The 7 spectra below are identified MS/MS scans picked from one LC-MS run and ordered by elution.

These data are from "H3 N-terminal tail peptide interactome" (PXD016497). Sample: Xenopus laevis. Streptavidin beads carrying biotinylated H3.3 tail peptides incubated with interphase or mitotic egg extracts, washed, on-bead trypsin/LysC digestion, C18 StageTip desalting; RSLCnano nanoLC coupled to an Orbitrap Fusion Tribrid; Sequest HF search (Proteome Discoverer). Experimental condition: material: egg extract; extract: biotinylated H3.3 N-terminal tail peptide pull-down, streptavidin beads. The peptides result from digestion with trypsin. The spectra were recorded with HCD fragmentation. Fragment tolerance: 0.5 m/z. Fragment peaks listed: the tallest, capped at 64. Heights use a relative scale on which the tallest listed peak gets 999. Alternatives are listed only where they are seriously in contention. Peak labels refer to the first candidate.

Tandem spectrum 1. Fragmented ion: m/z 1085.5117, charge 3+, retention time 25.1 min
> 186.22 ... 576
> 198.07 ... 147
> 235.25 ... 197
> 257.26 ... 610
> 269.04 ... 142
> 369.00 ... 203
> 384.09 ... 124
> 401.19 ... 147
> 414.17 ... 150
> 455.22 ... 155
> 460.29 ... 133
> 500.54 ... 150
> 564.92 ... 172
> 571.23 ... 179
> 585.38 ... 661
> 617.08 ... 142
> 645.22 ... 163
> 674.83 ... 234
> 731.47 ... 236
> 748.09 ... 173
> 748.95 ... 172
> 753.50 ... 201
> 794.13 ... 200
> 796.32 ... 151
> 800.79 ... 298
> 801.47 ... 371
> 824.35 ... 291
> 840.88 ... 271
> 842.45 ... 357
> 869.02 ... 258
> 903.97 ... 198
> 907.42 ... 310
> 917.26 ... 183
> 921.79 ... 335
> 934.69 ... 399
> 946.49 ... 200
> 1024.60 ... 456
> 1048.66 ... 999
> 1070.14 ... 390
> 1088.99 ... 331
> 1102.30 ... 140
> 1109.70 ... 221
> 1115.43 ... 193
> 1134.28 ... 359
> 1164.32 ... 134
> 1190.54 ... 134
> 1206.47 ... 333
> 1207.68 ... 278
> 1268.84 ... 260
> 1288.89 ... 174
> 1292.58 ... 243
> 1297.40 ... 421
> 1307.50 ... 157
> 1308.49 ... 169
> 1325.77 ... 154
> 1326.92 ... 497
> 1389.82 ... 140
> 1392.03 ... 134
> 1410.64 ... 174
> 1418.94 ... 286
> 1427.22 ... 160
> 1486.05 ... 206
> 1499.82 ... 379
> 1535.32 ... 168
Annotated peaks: 585.38: y5; 1109.70: y10; 1206.47: y11; 674.83: y13²⁺; 1486.05: y14; 1048.66: y21²⁺; 1134.28: y23²⁺; 1268.84: y26²⁺; 1297.40: y27²⁺; 1325.77: y28²⁺; 1389.82: y29²⁺; 1499.82: y31²⁺; 1535.32: y32²⁺; 186.22: b2; 257.26: b3; 1102.30: b25²⁺; 934.69: y19-H2O²⁺; 460.29: b5-NH3; 1326.92: b29-H2O²⁺
Possible peptides:
1. NAAYGQGGGPDGNPLGGAQSHAAPGNESHPVLEK - 90%
Formula: C137H208N44O49; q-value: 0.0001; Precursor neutral mass: 3253.513 Da

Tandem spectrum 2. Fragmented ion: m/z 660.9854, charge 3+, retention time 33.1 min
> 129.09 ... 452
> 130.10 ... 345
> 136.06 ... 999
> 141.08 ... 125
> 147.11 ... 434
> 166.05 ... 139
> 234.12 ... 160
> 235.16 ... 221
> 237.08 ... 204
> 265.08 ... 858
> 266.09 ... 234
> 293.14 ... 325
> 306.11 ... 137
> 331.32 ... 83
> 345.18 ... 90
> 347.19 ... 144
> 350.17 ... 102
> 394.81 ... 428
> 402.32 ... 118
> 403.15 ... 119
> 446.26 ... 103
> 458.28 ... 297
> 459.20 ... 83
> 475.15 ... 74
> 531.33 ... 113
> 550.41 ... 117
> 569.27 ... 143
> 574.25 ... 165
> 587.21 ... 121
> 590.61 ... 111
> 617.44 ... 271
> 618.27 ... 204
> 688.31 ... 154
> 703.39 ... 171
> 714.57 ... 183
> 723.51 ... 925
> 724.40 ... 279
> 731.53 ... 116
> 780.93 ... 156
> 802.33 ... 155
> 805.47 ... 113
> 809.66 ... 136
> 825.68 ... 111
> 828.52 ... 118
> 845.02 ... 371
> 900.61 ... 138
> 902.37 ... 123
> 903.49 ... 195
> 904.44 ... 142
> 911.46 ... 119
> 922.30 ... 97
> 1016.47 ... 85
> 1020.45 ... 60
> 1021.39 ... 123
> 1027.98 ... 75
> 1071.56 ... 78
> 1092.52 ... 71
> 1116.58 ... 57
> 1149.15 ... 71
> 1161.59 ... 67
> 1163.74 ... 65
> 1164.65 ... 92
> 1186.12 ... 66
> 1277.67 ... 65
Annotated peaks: 147.11: y1; 234.12: y2; 347.19: y3; 446.26: y4; 1092.52: y9; 1163.74: y10; 1277.67: y11; 723.51: y13²⁺; 780.93: y14²⁺; 809.66: y15²⁺; 845.02: y16²⁺; 293.14: b2; 129.09: y1-H2O; 731.53: y6-H2O; 714.57: y13-H2O²⁺; 900.61: y17-H2O²⁺; 403.15: b4-H2O; 550.41: b11-H2O²⁺; 265.08: a2; 136.06: immonium Y
Possible peptides:
1. YEAGDPANANNDRFVLSK - 99%
Formula: C85H129N25O30; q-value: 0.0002; Precursor neutral mass: 1979.934 Da

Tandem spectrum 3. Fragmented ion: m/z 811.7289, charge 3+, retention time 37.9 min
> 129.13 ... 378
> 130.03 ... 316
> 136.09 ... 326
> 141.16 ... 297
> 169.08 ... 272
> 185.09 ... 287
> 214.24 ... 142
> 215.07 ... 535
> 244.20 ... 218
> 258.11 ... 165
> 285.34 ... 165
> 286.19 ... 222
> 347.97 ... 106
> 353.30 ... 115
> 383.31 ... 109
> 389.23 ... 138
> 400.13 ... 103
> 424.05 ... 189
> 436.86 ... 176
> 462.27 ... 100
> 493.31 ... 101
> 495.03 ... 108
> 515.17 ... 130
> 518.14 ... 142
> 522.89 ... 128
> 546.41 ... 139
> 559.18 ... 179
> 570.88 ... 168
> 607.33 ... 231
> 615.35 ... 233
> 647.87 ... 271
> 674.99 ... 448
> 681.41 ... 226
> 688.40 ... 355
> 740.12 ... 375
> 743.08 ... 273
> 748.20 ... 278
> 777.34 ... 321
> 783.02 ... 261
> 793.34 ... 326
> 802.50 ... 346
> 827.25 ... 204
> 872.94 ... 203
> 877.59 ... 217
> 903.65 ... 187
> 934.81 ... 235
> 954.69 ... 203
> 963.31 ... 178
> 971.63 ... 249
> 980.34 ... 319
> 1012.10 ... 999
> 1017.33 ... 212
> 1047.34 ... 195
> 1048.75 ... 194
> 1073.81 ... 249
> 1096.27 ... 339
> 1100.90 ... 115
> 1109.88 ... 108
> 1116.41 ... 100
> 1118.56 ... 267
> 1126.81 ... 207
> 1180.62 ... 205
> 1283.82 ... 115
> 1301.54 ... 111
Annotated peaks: 389.23: y3; 518.14: y4; 1180.62: y10; 495.03: y13³⁺; 777.34: y14²⁺; 877.59: y16²⁺; 963.31: y18²⁺; 1012.10: y19²⁺; 674.99: y19³⁺; 1096.27: y21²⁺; 793.34: b16²⁺; 129.13: y1-H2O; 258.11: y2-H2O; 615.35: y5-H2O; 215.07: a2
Possible peptides:
1. EIPAPTATVASSKPSM[+15.9949]SEDELEK - 99%
Formula: C102H169N25O41S; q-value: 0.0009; Precursor neutral mass: 2432.165 Da

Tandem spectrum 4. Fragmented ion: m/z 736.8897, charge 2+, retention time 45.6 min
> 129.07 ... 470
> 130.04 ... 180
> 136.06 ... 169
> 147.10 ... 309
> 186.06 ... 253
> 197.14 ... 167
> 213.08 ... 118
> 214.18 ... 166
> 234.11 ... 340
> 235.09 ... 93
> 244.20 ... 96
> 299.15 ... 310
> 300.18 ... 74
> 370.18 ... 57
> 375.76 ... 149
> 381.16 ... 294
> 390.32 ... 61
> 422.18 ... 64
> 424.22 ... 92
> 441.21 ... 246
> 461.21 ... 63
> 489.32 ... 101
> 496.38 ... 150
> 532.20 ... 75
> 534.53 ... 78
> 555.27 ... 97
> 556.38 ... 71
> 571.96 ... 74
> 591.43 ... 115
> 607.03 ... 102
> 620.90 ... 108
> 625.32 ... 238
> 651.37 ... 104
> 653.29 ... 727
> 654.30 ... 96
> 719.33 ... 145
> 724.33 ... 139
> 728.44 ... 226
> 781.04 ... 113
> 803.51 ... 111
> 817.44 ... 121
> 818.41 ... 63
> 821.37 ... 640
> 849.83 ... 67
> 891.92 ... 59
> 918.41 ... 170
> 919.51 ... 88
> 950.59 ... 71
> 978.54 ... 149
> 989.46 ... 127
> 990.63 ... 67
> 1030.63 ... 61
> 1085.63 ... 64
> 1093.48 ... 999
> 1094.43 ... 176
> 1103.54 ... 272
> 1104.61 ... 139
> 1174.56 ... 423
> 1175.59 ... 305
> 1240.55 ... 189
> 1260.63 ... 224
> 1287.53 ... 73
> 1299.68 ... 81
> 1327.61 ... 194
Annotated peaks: 532.20: y4; 817.44: y7; 918.41: y8; 989.46: y9; 1103.54: y10; 1174.56: y11; 1287.53: y12; 186.06: b2; 299.15: b3; 370.18: b4; 555.27: b6; 1085.63: y10-H2O; 818.41: y7 iso1; 919.51: y8 iso1; 990.63: y9 iso1; 1104.61: y10 iso1; 1175.59: y11 iso1
Possible peptides:
1. NAIANATTLAEVER - 90%
Formula: C61H105N19O23; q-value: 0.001; Precursor neutral mass: 1471.765 Da

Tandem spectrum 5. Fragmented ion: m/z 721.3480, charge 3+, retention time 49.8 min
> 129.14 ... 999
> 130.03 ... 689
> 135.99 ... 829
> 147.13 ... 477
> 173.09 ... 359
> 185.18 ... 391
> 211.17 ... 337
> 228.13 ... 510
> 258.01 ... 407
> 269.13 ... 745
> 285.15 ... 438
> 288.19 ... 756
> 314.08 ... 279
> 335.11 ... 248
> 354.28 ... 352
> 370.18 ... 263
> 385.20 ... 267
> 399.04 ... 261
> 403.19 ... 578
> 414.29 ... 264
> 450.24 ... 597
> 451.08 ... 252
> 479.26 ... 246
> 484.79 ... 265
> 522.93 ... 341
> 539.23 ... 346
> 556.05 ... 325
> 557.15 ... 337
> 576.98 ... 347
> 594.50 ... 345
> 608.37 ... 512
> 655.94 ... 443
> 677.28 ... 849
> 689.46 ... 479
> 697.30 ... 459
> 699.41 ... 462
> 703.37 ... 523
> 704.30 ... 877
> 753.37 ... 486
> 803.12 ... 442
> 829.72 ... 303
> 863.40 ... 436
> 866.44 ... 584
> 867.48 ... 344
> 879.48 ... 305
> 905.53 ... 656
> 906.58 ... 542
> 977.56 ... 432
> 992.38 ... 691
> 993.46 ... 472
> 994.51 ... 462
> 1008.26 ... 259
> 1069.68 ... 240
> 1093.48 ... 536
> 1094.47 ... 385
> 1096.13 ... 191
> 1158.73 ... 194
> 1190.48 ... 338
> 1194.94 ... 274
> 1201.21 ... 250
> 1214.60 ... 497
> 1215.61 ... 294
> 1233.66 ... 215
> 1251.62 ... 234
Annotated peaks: 147.13: y1; 450.24: y4; 677.28: y6; 905.53: y8; 992.38: y9; 1093.48: y10; 1251.62: y12; 269.13: b2; 370.18: b3; 556.05: b5; 335.11: b6²⁺; 484.79: b10²⁺; 1069.68: b11; 1008.26: b20²⁺; 129.14: y1-H2O; 1233.66: y12-H2O; 451.08: y4 iso1; 993.46: y9 iso1; 1094.47: y10 iso1
Possible peptides:
1. MHTADIGGQGTTSEVVQSICK - 99%
Formula: C88H148N26O33S2; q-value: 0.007; Precursor neutral mass: 2161.022 Da

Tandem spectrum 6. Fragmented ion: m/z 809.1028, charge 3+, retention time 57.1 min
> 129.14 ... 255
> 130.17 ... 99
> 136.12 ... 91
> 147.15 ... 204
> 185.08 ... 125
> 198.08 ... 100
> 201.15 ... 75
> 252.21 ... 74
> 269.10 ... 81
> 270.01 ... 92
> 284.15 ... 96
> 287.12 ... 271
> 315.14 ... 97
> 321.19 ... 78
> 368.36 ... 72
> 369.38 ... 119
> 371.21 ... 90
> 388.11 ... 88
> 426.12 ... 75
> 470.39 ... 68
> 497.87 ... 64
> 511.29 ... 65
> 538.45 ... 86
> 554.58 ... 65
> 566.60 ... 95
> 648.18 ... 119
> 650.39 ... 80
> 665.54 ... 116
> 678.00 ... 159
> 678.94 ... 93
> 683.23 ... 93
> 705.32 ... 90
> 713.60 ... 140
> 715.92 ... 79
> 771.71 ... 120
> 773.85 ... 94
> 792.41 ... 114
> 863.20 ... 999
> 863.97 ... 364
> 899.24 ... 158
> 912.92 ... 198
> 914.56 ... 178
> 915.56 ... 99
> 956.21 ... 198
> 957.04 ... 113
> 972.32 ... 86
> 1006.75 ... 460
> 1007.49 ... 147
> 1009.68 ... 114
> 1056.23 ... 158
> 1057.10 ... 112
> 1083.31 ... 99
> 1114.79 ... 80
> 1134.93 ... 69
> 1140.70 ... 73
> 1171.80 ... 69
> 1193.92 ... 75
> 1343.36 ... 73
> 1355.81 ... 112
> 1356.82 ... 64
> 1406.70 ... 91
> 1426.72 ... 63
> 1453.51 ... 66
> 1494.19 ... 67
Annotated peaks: 147.15: y1; 388.11: y3; 252.21: y4²⁺; 914.56: y8; 678.00: y12²⁺; 713.60: y13²⁺; 863.20: y16²⁺; 912.92: y17²⁺; 956.21: y18²⁺; 1006.75: y19²⁺; 1056.23: y20²⁺; 315.14: b4; 129.14: y1-H2O; 371.21: y3-NH3; 1009.68: y9-H2O; 198.08: b3-H2O; 683.23: b8-H2O; 287.12: a4; 915.56: y8 iso1
Possible peptides:
1. GTGVVTSVPSDAPDDIAALRDLKK - 90%
Formula: C104H177N29O37; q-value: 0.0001; Precursor neutral mass: 2424.287 Da

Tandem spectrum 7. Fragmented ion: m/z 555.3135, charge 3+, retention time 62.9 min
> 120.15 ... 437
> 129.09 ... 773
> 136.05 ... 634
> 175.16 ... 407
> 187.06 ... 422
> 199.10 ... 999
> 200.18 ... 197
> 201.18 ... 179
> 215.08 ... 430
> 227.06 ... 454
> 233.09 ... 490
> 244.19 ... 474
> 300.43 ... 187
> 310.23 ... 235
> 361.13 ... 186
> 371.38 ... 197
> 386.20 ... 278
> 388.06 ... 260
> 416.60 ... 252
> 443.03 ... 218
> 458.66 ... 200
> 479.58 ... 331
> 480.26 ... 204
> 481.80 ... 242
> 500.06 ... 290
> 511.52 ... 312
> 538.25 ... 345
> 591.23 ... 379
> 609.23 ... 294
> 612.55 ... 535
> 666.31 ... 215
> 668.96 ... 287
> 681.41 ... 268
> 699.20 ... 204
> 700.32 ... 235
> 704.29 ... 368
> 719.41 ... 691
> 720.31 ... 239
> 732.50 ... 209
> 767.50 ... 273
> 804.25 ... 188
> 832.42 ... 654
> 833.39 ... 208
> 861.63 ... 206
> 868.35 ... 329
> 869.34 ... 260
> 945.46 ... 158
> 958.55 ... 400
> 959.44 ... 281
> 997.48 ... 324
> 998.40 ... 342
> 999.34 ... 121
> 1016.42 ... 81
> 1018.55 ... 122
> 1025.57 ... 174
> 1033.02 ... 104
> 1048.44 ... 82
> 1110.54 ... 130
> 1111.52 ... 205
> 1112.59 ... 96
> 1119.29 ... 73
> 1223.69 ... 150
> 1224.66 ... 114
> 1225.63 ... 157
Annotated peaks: 175.16: y1; 538.25: y4; 666.31: y5; 868.35: y7; 997.48: y8; 1110.54: y9; 1223.69: y10; 612.55: y10²⁺; 668.96: y11²⁺; 719.41: y12²⁺; 480.26: y12³⁺; 227.06: b2; 998.40: b9; 500.06: b9²⁺; 310.23: b3-H2O; 199.10: a2; 136.05: immonium Y; 999.34: b9 iso1; 1224.66: y10 iso1
Possible peptides:
1. LLTLLLESDKYAER - 99%
Formula: C75H126N18O24; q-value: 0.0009; Precursor neutral mass: 1662.919 Da